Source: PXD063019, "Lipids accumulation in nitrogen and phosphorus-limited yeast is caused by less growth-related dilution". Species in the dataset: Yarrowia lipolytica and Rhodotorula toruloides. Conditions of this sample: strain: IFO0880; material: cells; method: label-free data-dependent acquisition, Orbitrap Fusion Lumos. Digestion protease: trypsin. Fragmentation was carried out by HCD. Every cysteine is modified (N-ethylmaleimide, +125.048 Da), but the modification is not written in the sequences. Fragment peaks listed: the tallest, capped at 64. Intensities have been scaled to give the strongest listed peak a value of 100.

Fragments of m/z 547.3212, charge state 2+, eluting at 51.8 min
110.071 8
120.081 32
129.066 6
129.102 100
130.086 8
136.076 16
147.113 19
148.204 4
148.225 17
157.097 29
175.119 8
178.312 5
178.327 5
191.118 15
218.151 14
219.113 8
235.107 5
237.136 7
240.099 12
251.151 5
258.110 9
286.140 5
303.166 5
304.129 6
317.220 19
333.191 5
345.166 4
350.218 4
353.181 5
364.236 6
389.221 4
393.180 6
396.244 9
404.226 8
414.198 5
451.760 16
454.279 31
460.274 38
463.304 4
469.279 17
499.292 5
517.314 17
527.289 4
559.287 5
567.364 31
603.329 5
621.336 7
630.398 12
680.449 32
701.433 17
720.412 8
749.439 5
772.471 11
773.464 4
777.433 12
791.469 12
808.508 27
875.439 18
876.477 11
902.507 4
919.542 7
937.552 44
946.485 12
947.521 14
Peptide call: GVEQLLHVAK (almost certain)
Modified residues: none
Formula: C49H84N14O14
Theoretical neutral mass: 1092.6291 Da
Mass error: -1.2 ppm
Matched intensity: 65%
Neutral mass: 1092.628 Da
Order taken from the database: G1-V2
Assigned peaks:
mz,ion
129.10,a2
937.55,y8
460.27,y8-H2O++
680.45,y6
454.28,y4
567.36,y5
157.10,b2
808.51,y7
147.11,y1
317.22,y3
469.28,y8++
947.52,b9
218.15,y2
240.10,int(EQ-H2O)
791.47,y7-NH3
777.43,b7
876.48,b8
396.24,y7-NH3++
258.11,int(EQ)
130.09,y1-NH3
110.07,Imm-H
919.54,y8-H2O
237.14,int(HV)
364.24,int(LLH)
414.20,b4
499.29,a5
749.44,a7
286.14,b3
251.15,int(LH)
350.22,int(LHV)
463.30,int(LLHV)
527.29,b5
389.22,b7++
Another precursor seems to contribute: GTYAALLAASR [z=2] - y1 175.12, y3 333.19, b4 393.18, y4 404.23, y5 517.31, y6 630.40, y7 701.43, y8 772.47